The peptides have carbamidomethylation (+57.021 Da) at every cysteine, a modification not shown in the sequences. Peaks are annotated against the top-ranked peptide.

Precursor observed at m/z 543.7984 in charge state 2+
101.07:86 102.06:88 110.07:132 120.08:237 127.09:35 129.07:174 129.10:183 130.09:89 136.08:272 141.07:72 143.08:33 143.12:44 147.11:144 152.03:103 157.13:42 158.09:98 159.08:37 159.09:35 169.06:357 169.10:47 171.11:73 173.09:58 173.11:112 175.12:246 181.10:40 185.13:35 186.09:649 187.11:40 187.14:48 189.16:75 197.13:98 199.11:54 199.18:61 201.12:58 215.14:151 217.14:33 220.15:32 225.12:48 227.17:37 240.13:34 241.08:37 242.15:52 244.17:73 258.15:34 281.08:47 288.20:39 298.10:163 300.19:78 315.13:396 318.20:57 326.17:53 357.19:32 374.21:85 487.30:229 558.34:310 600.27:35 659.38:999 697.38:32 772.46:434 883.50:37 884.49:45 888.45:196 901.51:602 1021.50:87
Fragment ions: 175.12 (y1 +R), 374.21 (y3 +QA), 487.30 (y4 +L), 558.34 (y5 +A), 659.38 (y6 +T), 772.46 (y7 +I), 901.51 (y8 +E), 186.09 (b2 +GQ), 315.13 (b3 +E), 357.19 (y3-NH3), 883.50 (y8-H2O), 884.49 (y8-NH3), 169.06 (b2-NH3), 298.10 (b3-NH3), 158.09 (a2), 157.13 (int AL-CO), 173.09 (int TA), 185.13 (int AL), 187.14 (int IT-CO), 197.13 (int IT-H2O), 215.14 (int IT), 242.15 (int LQ), 101.07 (imm. Q), 102.06 (imm. E)
Best match: GQEITALQAR
Confidence: 0.99
Modified residues: none
Chemical formula: C45H79N15O16
Precursor error: -0.6 ppm
Intensity explained: 63%
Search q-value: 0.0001
From protein: Ribosome-binding protein 1b isoform X1 (rrbp1b, A0AC58IEV4)
Protein positions: 339-348
Protein's organism: Danio rerio
Measured neutral mass: 1085.582 Da

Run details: The sample under study is from Danio rerio. The sample: material: larval heads. Peptides were generated by digestion with trypsin. The measurements were made on Q Exactive. Fragment peaks have been charge-reduced to 1+ wherever their charge could be determined.